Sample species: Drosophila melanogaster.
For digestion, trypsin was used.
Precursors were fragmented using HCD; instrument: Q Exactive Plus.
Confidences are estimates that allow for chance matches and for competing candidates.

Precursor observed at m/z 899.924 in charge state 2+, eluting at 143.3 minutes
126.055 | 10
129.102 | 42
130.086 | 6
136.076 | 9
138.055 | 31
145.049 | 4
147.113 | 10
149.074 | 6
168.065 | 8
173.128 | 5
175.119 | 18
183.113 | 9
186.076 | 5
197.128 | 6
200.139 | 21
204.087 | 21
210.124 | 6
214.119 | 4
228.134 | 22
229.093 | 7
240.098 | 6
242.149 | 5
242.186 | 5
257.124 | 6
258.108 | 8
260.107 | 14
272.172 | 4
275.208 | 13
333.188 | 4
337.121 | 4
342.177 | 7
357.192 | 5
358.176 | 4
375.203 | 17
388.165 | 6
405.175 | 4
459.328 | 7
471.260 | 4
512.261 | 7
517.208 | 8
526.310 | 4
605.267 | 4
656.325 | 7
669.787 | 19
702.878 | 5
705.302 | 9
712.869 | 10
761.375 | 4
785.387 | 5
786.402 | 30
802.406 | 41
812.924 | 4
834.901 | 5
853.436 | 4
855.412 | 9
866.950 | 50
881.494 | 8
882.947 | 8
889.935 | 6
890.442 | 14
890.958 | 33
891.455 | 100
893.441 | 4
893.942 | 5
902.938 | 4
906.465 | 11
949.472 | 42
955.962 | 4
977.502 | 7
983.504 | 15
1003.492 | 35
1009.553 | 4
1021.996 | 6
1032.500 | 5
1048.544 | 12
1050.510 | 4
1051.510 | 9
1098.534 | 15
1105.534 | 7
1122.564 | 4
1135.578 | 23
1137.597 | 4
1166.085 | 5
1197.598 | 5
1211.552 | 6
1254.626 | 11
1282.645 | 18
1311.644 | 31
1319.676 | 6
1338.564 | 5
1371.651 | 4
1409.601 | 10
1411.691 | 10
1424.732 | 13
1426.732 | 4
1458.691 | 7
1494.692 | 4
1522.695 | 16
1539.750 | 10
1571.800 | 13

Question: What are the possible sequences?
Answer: MQQEFSVFPNSETVR
Reliability: 99%
Other contenders: -

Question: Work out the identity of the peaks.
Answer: 175.119 y1; 802.406 y7; 949.472 y8; 1048.544 y9; 1135.578 y10; 1282.645 y11; 1411.691 y12; 1539.750 y13; 260.107 b2; 388.165 b3; 517.208 b4; 785.387 y7-NH3; 761.375 y13-H2O(2+)

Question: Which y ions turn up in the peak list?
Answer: y1, y7, y8, y9, y10, y11, y12 and y13.

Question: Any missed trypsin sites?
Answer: Missed sites: 0.

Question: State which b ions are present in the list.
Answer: b2, b3 and b4.

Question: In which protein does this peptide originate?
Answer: Leucine-rich PPR motif-containing protein, mitochondrial (bsf, Q9VJ86), residues 441 to 455.